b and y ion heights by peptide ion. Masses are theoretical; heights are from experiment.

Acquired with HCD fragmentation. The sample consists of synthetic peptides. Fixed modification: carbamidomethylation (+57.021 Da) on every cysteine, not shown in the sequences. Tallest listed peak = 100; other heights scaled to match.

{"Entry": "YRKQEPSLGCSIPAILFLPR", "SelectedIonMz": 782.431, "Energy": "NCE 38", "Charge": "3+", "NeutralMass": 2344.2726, "ms2": [[175.119,8,"y1"],[272.172,10,"y2"],[320.172,3,"b2"],[385.256,5,"y3"],[445.230,2,"b7++"],[448.267,2,"b3"],[463.795,3,"y8++"],[501.772,3,"b8++"],[530.283,4,"b9++"],[532.324,13,"y4"],[610.298,3,"b10++"],[645.408,16,"y5"],[653.814,5,"b11++"],[705.368,11,"b5"],[758.492,14,"y6"],[802.421,2,"b6"],[829.529,12,"y7"],[889.453,3,"b7"],[926.582,100,"y8"],[1039.666,3,"y9"],[1059.558,5,"b9"],[1126.698,4,"y10"],[1306.621,4,"b11"],[1343.750,2,"y12"]]}

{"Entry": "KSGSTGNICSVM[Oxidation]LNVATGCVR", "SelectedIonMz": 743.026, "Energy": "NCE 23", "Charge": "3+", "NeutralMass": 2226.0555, "ms2": [[175.119,5,"y1"],[216.134,1,"b2"],[274.187,2,"y2"],[360.188,2,"b4"],[373.196,2,"b8++"],[381.700,1,"y7++"],[434.218,3,"y3"],[438.721,1,"y8++"],[453.211,1,"b9++"],[461.235,1,"b5"],[491.239,20,"y4"],[495.263,3,"y9++"],[496.727,2,"b10++"],[518.257,2,"b6"],[546.261,5,"b11++"],[568.781,6,"y10++"],[592.287,36,"y5"],[618.315,3,"y11++"],[619.779,20,"b12++"],[632.300,7,"b7"],[661.831,1,"y12++"],[663.324,100,"y6"],[676.321,9,"b13++"],[733.342,20,"b14++"],[741.847,3,"y13++"],[745.384,15,"b8"],[762.393,29,"y7"],[782.877,39,"b15++"],[798.389,1,"y14++"],[818.395,5,"b16++"],[868.919,2,"b17++"],[876.436,37,"y8"],[905.415,7,"b9"],[977.445,1,"b19++"],[977.961,1,"y18++"],[989.520,19,"y9"],[992.447,8,"b10"],[1026.979,1,"b20++"],[1091.515,16,"b11"],[1136.555,13,"y10"],[1235.624,1,"y11"],[1238.550,7,"b12"],[1322.656,2,"y12"],[1351.634,3,"b13"],[1465.677,2,"b14"],[1482.686,1,"y13"]]}

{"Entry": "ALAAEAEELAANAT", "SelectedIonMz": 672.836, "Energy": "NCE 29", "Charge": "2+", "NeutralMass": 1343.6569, "ms2": [[120.066,28,"y1"],[185.128,100,"b2"],[191.103,37,"y2"],[256.166,81,"b3"],[305.146,12,"y3"],[327.203,29,"b4"],[376.183,7,"y4"],[447.220,5,"y5"],[456.245,29,"b5"],[527.282,17,"b6"],[560.304,4,"y6"],[656.325,17,"b7"],[689.346,1,"y7"],[785.368,54,"b8"],[818.389,1,"y8"],[889.426,1,"y9"],[898.452,29,"b9"],[969.489,27,"b10"],[1040.526,11,"b11"],[1154.569,2,"b12"],[1225.606,2,"b13"]]}